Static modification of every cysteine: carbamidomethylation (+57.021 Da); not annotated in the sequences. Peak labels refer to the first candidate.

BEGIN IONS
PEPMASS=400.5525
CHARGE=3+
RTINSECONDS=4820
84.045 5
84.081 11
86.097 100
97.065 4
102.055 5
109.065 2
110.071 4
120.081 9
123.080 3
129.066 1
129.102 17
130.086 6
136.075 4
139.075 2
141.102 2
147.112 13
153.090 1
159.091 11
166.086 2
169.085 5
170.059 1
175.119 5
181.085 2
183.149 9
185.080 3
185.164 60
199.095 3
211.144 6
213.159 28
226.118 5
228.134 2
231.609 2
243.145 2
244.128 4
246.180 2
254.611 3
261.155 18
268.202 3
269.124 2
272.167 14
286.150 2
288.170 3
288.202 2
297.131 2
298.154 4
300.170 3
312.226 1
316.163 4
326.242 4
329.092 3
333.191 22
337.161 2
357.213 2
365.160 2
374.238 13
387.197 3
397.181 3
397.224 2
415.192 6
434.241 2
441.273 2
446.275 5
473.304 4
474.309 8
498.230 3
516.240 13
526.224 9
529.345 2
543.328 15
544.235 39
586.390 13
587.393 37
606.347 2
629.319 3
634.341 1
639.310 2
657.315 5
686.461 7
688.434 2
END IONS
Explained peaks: 147.112 [y1 +K], 333.191 [y2 +W], 446.275 [y3 +I], 543.328 [y4 +P], 272.167 [y4²⁺], 286.150 [b2 +ER], 415.192 [b3 +E], 544.235 [b4 +E], 657.315 [b5 +L], 129.102 [y1-H2O], 130.086 [y1-NH3], 316.163 [y2-NH3], 269.124 [b2-NH3], 397.181 [b3-H2O], 199.095 [b3-H2O²⁺], 526.224 [b4-H2O], 639.310 [b5-H2O], 102.055 [a1], 387.197 [a3], 516.240 [a4], 629.319 [a5], 183.149 [int. LP-CO], 211.144 [int. LP], 300.170 [int. IW], 397.224 [int. PIW], 84.045 [immonium E-H2O], 84.081 [immonium K-NH3], 86.097 [immonium L/I], 159.091 [immonium W]
Plausible peptides:
1. EREELPIWK, probability 99%
Molecular formula: C55H86N14O16 | Calculated mass: 1198.6346 Da | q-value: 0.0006 | From protein: Putative pre-mRNA-splicing factor ATP-dependent RNA helicase DHX32 (Dhx32, Q8BZS9) | Neutral mass: 1198.636 Da | Order not fixed by the main ion series: E1-R2
Further peaks fit a co-eluting peptide: LVLVLNK, charge 2, m/z 399.78; its peaks: 213.159 [b2], 261.155 [y2], 326.242 [b3], 374.238 [y3], 473.304 [y4], 586.390 [y5]

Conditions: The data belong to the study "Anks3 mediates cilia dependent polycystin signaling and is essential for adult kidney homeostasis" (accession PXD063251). The biological source of the sample is Mus musculus. The study asks how Anks3 mediates cilia-dependent polycystin signaling in the kidney. Anks3 was immunoprecipitated from primary kidney cell cultures of an inducible Pkd1 conditional mouse line, with (Pkd1 knockout) or without (wild type) in vitro doxycycline induction, three mice each. The Anks3 interactors and phosphorylation changes were compared by label-free proteomics. Anti-Anks3 immunoprecipitation with Protein G magnetic beads; SDS-PAGE, 75 kDa band excised, in-gel reduction, alkylation and trypsin digestion; nanoACQUITY C18 nanoLC, Orbitrap HCD MS/MS, label-free quantitation, triplicate injections. The sample: strain: Pkd1 flox/flox; Pax8rtTA; TetOCre; material: primary kidney cell culture; extract: anti-Anks3 immunoprecipitate, 75 kDa gel band. The proteins were cleaved with trypsin. Instrument for these spectra: Q Exactive Plus.